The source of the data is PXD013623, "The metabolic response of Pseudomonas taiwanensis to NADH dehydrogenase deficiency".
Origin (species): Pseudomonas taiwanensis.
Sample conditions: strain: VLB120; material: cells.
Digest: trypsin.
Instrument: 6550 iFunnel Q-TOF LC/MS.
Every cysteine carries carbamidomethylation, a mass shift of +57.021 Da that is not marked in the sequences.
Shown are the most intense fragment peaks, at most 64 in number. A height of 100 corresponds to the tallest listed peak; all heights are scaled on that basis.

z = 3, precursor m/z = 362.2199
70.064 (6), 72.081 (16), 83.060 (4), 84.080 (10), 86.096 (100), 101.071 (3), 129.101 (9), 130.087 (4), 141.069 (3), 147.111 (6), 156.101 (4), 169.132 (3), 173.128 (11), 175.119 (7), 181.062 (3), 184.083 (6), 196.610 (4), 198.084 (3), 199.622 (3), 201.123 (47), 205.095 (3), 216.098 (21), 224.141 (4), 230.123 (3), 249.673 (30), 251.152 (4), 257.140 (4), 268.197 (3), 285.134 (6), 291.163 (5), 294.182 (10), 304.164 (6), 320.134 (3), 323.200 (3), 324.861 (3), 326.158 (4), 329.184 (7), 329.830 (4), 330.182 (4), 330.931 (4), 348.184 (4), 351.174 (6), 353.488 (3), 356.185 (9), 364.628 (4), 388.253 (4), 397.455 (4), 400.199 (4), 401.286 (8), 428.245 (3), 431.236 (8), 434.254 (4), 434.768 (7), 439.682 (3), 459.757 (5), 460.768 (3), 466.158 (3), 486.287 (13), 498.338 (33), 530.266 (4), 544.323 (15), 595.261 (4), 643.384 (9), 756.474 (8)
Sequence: LSQIVIHFK (confidence 0.99)
Modified residues: none | Elemental formula: C52H85N13O12 | Theoretical neutral mass: 1083.6441 Da | Mass error: -5.7 ppm | Cleavages seen: 8 of 8 | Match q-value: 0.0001 | Protein match: Glucose-6-phosphate 1-dehydrogenase (zwf, A0ABR6V5F3) | Taxon: Pseudomonas taiwanensis | Precursor neutral mass: 1083.638 Da | Residues whose order the peaks leave open: none
Fragment matches: {"imm V": 72.08, "imm K-NH3": 84.08, "imm L/I": 86.10, "imm Q": 101.07, "y1-H2O": 129.10, "y1-NH3": 130.09, "y1": 147.11, "a2": 173.13, "b2": 201.12, "internal SQ": 216.10, "internal HF-CO": 257.14, "internal HF": 285.13, "y2": 294.18, "b3": 329.18, "y3": 431.24, "y7-NH3^2+": 434.25, "b8-H2O^2+": 460.77, "y8^2+": 486.29, "y4": 544.32, "y5": 643.38, "y6": 756.47}